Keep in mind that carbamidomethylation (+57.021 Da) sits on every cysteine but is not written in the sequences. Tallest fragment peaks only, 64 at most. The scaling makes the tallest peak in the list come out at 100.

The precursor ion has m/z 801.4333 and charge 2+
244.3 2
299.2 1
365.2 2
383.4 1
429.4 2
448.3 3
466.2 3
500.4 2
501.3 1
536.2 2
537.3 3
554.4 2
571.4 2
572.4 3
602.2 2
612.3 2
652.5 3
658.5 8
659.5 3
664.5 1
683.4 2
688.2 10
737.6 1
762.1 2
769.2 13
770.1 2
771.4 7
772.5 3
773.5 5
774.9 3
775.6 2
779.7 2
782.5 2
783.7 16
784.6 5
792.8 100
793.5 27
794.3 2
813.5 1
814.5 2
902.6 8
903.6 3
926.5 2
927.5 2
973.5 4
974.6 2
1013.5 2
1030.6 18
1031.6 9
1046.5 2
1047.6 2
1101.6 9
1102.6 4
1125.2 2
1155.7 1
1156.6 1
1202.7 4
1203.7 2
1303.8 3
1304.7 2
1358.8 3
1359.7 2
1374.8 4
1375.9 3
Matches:
- QVATTAGAMLSAAGKPK (firm, 99%)
Modified residues: none
Elemental formula: C68H120N20O22S
Intensity explained: 67%
Bonds covered: 13 of 16
Precursor neutral mass: 1600.852 Da
Order not shown by the fragments: Q1-V2, G14-K15, P16-K17
Ions assigned:
244.3 2 y2
299.2 1 b3
365.2 2 ?
383.4 1 ?
429.4 2 y4
448.3 3 ?
466.2 3 ?
500.4 2 y5
501.3 1 ?
536.2 2 ?
537.3 3 ?
554.4 2 ?
571.4 2 y6
572.4 3 b6
602.2 2 ?
612.3 2 b7-NH3
652.5 3 y14++
658.5 8 y7
659.5 3 y7 M+1
664.5 1 ?
683.4 2 b8-NH3
688.2 10 y15++
737.6 1 ?
762.1 2 ?
769.2 13 ?
770.1 2 ?
771.4 7 y8
772.5 3 y8 M+1
773.5 5 ?
774.9 3 ?
775.6 2 ?
779.7 2 ?
782.5 2 ?
783.7 16 ?
784.6 5 ?
792.8 100 p-H2O++
793.5 27 ?
794.3 2 ?
813.5 1 ?
814.5 2 ?
902.6 8 y9
903.6 3 y9 M+1
926.5 2 ?
927.5 2 b10-NH3
973.5 4 y10
974.6 2 y10 M+1
1013.5 2 ?
1030.6 18 y11
1031.6 9 b11
1046.5 2 ?
1047.6 2 ?
1101.6 9 y12
1102.6 4 b12
1125.2 2 ?
1155.7 1 ?
1156.6 1 ?
1202.7 4 y13
1203.7 2 y13 M+1
1303.8 3 y14
1304.7 2 y14 M+1
1358.8 3 b15
1359.7 2 b15 M+1
1374.8 4 y15
1375.9 3 y15 M+1

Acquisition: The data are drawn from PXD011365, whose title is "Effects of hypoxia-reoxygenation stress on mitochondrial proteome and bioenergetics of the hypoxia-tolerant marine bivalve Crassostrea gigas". Sample from Magallana gigas. enzyme=trypsin. Fragment tolerance: 0.5 m/z.